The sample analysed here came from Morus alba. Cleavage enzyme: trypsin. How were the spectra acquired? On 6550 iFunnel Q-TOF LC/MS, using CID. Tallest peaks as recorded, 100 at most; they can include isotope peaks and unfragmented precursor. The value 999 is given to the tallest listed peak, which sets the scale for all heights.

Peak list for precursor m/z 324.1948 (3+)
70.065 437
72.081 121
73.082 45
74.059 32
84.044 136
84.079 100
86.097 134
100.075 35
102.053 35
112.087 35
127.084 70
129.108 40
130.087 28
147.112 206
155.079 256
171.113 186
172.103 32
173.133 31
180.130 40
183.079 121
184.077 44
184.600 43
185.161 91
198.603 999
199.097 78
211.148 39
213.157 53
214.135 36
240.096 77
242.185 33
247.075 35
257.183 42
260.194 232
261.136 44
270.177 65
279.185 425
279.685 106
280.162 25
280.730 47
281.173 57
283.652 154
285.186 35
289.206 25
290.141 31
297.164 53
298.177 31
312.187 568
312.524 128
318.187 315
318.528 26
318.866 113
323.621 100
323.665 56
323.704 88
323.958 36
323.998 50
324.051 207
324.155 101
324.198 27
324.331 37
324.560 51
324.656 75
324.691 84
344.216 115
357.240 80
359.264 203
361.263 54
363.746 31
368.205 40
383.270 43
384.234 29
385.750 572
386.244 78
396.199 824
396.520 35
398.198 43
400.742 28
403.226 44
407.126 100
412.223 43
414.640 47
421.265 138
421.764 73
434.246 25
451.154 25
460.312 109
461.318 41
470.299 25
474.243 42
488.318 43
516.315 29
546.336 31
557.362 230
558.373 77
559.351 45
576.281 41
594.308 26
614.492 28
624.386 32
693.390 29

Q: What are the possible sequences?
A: EAGRPTVLK, probability 0.99

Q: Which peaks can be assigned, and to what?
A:
y1 147.112
y1 2+ 74.059
y2 260.194
y3 359.264
y4 460.312
y5 557.362
y5 2+ 279.185
y6 2+ 357.240
y7 2+ 385.750
y8 2+ 421.265
y1-NH3 130.087
y2-H2O 242.185
y5-H2O 2+ 270.177
b2-H2O 183.079
b3-H2O 240.096
b4-H2O 396.199
b4-H2O 2+ 198.603
b4-NH3 2+ 199.097
a1 102.053
precursor-H2O 3+ 318.187
VL internal 213.157
PTV internal 298.177
immonium P 70.065
immonium V 72.081
immonium E-H2O 84.044
immonium K-NH3 84.079
immonium L/I 86.097
immonium R-NH3 112.087
y5 2+ isotope 279.685
y8 2+ isotope 421.764
y4 isotope 461.318

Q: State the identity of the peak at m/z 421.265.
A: m/z 421.265: y8 2+, the last 8 residues (AGRPTVLK), charge 2+.